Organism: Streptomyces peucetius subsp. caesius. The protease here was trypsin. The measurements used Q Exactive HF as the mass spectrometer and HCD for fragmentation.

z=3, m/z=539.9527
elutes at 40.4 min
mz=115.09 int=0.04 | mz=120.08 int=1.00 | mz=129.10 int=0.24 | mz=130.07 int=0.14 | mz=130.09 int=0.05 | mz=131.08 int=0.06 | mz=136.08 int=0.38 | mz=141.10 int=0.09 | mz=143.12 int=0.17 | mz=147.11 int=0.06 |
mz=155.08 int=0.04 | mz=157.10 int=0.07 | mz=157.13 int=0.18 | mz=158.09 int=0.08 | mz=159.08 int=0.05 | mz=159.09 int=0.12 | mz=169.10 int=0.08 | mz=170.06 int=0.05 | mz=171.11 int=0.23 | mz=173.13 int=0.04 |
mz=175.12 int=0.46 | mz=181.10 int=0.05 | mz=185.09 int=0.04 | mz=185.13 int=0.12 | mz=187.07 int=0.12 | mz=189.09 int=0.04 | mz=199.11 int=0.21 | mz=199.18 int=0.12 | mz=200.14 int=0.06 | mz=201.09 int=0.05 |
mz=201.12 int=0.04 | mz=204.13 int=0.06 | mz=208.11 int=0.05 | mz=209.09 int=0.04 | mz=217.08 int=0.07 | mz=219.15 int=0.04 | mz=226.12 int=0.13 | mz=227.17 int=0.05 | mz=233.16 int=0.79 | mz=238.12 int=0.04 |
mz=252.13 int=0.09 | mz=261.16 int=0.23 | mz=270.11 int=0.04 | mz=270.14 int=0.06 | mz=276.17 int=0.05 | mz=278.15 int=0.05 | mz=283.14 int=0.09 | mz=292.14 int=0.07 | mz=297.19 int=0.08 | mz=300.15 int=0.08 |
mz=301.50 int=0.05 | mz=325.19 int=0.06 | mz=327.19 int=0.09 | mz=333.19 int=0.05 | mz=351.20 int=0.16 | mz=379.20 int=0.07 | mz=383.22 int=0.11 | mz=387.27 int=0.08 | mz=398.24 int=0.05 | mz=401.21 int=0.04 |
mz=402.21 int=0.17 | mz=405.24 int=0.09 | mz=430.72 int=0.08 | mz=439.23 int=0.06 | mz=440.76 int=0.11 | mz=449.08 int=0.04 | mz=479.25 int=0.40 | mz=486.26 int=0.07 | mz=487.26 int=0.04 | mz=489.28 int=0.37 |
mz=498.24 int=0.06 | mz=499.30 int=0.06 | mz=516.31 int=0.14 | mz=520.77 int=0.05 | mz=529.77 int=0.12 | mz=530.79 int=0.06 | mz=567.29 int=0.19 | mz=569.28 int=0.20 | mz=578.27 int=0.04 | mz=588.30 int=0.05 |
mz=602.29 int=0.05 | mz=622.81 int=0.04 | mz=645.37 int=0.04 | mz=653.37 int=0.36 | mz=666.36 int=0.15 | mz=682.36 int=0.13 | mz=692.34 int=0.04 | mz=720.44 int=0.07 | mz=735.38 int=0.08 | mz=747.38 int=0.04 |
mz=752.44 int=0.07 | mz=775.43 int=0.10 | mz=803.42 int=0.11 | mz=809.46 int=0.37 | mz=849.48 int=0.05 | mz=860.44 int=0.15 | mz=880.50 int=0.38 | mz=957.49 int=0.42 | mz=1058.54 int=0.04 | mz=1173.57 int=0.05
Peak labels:
- y1 +R, 175.12
- y2 +T, 276.17
- y3 +Y, 439.23
- y4 +Q, 567.29
- y5 +V, 666.36
- y6 +H, 803.42
- y6^2, 402.21
- y7 +G, 860.44
- y7^2, 430.72
- y8 +P, 957.49
- y8^2, 479.25
- y9 +T, 1058.54
- y9^2, 529.77
- y10 +D, 1173.57
- y11^2 +A, 622.81
- b2 +FI, 261.16
- y1-NH3, 158.09
- y9-H2O^2, 520.77
- a2, 233.16
- int(PG), 155.08
- int(LA-CO), 157.13
- int(AD-CO), 159.08
- int(TP-CO), 171.11
- int(TP-H2O), 181.10
- int(LA), 185.13
- int(AD), 187.07
- int(DT-CO), 189.09
- int(TP), 199.11
- int(IL-CO), 199.18
- int(DT), 217.08
- int(IL), 227.17
- int(PGH), 292.14
- int(LAD), 300.15
- int(LADT), 401.21
- Imm-F, 120.08
- Imm-Y, 136.08
Best candidate: FILADTPGHVQYTR [0.99]
PTMs: none; Formula: C74H112N20O21; Precursor mass error: +3.2 ppm; Bonds covered: 12 of 13; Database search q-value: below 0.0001; Measured neutral mass: 1616.836 Da